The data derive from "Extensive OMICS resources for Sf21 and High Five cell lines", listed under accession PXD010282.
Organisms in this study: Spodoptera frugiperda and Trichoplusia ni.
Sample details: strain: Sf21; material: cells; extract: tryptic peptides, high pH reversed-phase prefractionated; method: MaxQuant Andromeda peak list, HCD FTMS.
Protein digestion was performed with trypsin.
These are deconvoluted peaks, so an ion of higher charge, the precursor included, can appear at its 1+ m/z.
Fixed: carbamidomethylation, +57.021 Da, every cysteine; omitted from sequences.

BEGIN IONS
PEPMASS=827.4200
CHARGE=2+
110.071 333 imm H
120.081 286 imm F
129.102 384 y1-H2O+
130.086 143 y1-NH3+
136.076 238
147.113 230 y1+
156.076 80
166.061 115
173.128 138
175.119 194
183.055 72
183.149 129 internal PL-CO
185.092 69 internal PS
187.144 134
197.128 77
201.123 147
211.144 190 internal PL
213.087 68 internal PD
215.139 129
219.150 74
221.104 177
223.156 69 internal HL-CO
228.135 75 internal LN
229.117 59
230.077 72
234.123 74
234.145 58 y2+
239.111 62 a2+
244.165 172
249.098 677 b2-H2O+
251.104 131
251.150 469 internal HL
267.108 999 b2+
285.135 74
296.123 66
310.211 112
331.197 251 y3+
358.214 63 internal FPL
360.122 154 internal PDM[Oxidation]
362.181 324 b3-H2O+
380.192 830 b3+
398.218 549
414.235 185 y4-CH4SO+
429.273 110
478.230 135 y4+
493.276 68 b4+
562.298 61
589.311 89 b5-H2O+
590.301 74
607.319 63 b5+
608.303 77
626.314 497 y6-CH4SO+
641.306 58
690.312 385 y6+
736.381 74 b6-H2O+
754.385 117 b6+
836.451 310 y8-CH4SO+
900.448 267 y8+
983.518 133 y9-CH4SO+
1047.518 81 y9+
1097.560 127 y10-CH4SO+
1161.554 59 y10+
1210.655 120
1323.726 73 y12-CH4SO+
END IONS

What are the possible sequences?
EHLLNFPLPDM[Oxidation]PSK 0.99